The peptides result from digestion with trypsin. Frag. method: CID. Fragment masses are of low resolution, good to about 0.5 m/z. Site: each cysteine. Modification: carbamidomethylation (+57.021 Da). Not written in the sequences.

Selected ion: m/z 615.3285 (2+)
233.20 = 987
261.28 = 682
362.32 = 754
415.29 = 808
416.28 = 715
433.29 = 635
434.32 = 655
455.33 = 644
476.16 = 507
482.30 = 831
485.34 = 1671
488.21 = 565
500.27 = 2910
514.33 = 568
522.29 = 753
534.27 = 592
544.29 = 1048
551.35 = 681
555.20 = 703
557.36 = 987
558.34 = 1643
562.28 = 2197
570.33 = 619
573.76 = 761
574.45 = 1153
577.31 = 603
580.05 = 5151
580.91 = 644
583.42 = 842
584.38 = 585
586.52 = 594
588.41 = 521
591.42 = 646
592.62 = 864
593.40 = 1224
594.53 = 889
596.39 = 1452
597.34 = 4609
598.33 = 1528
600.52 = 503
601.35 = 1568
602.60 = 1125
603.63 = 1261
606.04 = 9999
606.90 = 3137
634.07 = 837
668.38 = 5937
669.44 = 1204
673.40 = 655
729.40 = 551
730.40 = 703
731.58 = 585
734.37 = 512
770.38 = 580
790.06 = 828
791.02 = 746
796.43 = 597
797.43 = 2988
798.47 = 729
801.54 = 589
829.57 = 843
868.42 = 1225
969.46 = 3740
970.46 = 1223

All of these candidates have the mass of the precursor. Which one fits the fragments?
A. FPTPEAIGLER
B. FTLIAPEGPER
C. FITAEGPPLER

C, sequence FITAEGPPLER. Matches (b and y ions) = 0 for A, 4 for B and 11 for C.

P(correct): 99%
Assigned peaks: 233.20 a2, 261.28 b2, 362.32 b3, 415.29 b4-18, 433.29 b4, 485.34 y9^2+, 514.33 y4, 534.27 a5, 544.29 b5-18, 562.28 b5, 601.35 b6-18, 606.04 precursor-18^2+, 668.38 y6, 669.44 y6 13C, 797.43 y7, 798.47 y7 13C, 868.42 y8, 969.46 y9, 970.46 y9 13C